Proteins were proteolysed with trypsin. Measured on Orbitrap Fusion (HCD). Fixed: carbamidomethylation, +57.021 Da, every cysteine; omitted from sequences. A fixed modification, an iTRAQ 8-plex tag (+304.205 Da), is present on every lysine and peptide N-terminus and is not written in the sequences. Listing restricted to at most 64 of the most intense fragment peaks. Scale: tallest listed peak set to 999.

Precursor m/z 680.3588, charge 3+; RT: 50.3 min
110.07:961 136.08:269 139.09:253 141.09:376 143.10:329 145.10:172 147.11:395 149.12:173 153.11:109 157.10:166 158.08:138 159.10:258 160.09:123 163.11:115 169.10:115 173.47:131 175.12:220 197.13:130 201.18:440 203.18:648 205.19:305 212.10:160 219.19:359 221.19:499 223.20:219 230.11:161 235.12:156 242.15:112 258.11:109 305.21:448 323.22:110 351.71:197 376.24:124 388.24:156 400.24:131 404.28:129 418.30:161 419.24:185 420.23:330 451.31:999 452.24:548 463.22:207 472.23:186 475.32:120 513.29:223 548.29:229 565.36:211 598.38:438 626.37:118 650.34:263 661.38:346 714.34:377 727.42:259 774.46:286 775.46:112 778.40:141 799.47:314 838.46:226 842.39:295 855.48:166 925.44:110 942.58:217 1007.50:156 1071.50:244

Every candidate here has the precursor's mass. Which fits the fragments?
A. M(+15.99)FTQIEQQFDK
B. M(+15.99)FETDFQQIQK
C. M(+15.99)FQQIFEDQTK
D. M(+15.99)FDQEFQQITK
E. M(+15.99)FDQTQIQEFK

Candidate E. Per candidate, the matched b and y ions number 2 for A, 2 for B, 2 for C, 4 for D and 8 for E.

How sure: 99%
Assigned peaks: 451.31 = y1, 452.24 = b1, 598.38 = y2, 714.34 = b3, 842.39 = b4, 650.34 = b3-CH4SO, 727.42 = y3, 1071.50 = b6, 838.46 = y4-NH3, 419.24 = y4-H2O²⁺, 855.48 = y4, 1007.50 = b6-CH4SO, 778.40 = b4-CH4SO, 925.44 = b5-H2O